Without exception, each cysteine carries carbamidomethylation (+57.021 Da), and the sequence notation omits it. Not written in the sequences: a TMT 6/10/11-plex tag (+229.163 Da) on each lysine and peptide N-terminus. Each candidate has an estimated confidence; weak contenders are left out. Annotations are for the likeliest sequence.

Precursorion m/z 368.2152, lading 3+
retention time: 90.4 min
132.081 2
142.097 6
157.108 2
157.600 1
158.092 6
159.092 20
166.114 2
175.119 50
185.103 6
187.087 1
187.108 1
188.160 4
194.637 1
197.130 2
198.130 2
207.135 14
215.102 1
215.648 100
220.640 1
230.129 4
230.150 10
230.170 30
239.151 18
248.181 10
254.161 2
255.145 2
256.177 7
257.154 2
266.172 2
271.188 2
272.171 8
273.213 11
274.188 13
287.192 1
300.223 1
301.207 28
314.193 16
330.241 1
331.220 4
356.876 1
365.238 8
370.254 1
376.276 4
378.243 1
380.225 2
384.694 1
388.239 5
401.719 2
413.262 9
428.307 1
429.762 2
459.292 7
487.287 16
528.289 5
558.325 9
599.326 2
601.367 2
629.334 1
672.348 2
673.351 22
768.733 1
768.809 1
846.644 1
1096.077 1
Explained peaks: y3^2 (215.65), y1 (175.12), whole tag (230.17), b1 (301.21), b4 (673.35), immonium W (159.09), b2 (487.29), y2-NH3 (314.19), y3-NH3^2 (207.14), a1 (273.21), b3 (558.33), y3-NH3 (413.26), int. VR (256.18), a2 (459.29), y1-NH3 (158.09), y4-NH3 (528.29), y2 (331.22), y5-NH3 (599.33), y1-H2O (157.11), y6^2 (401.72), y2^2 (166.11), y2-NH3^2 (157.60), int. DV-CO (187.11), int. DV (215.10)
Putative peptide: AWADVRR (prob. 0.98)
Modified residues: only the fixed ones; Precursor mass error: -0.8 ppm; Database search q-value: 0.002; Organism: Homo sapiens; Precursor neutral mass: 1101.624 Da; Order taken from the database: none

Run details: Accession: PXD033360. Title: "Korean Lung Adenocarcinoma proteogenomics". Sample origin: Homo sapiens. Experimental condition: material: lung tissue; clinical group: never-smoker lung adenocarcinoma without EGFR or ALK alteration; extract: tryptic peptides, high-pH reversed-phase fraction, global proteome; fraction: 2. Digest: trypsin. Note that the data were acquired on Q Exactive with HCD fragmentation.